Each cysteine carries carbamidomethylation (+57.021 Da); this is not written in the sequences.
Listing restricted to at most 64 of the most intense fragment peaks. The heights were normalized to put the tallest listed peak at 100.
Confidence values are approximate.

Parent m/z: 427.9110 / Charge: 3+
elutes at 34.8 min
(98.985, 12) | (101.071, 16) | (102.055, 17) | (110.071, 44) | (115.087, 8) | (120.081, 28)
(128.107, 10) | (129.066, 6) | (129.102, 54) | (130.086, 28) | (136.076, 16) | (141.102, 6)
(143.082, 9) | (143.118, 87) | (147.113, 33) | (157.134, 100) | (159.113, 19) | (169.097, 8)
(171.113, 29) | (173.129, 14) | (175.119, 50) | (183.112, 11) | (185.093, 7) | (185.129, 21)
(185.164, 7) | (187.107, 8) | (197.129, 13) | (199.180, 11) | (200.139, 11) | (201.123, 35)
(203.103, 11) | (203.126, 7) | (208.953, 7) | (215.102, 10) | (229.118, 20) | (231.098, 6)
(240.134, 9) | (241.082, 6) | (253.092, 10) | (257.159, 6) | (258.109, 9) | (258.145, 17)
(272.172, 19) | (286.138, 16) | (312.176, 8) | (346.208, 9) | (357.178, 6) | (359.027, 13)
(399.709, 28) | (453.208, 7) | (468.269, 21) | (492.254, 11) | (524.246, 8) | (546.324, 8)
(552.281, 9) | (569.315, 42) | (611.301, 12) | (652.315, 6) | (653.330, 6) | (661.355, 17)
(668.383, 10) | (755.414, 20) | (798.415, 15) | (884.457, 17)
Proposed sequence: ALLSVHDTVAQK, probability 99%
Modifications: none
Elemental formula: C56H96N16O18
Precursor mass error: +1.8 ppm
Share of listed intensity explained: 35%
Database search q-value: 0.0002
Protein's organism: Homo sapiens
Measured neutral mass: 1280.711 Da
Stretches of unproven order: A1-L2, L3-V5, T8-V9, A10-Q11
Assigned peaks: immonium Q = 101.071 | immonium H = 110.071 | y1-H2O = 129.102 | y1-NH3 = 130.086 | y1 = 147.113 | a2 = 157.134 | b2 = 185.129 | y2-H2O = 257.159 | y2-NH3 = 258.145 | y3 = 346.208 | y7^2 = 399.709 | int. VHDT = 453.208 | y5 = 546.324 | y6 = 661.355 | y7 = 798.415

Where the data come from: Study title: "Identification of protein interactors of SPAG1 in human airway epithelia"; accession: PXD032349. The sample comes from Homo sapiens. For digestion, trypsin was used. Acquisition details: instrument Q Exactive HF, fragmentation HCD.